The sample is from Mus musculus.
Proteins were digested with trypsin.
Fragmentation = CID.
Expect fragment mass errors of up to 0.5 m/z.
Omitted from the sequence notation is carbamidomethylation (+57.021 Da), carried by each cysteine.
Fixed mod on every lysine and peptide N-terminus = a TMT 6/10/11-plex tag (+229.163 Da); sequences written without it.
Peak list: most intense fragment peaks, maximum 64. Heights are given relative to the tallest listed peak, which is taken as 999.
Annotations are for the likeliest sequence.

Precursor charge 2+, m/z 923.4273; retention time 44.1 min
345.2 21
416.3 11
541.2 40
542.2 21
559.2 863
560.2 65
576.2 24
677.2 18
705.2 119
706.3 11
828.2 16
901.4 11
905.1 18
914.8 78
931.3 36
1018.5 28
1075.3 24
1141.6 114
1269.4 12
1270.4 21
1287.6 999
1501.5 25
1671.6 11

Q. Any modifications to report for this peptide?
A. No.

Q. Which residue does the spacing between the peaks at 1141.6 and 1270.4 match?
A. Difference 128.8, in line with glutamate (E) (residue mass 129.0).

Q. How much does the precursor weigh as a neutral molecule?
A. A neutral mass of 1844.840 Da follows from (m/z − 1.00728) × 2.

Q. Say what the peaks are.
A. 559.2 (y5); 1141.6 (y11); 1270.4 (y12 +E); 1501.5 (y14 +AC); 345.2 (b1 +D); 416.3 (b2 +A); 576.2 (b3 +C); 705.2 (b4 +E); 931.3 (b6 +PE); 1018.5 (b7 +S); 1075.3 (b8 +G); 1287.6 (b10 +PD); 1671.6 (b14); 541.2 (y5-H2O); 1269.4 (b10-H2O); 677.2 (a4); 560.2 (y5 13C); 706.3 (b4 13C)

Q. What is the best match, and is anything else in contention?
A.
* DACEPESGPDPSTVR: 0.99

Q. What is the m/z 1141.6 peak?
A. m/z 1141.6 is labelled y11, which refers to the last 11 residues (PESGPDPSTVR), charge 1+.

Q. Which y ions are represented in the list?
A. y5, y11, y12 and y14.

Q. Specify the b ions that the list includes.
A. b1, b2, b3, b4, b6, b7, b8, b10 and b14.

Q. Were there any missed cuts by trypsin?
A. None.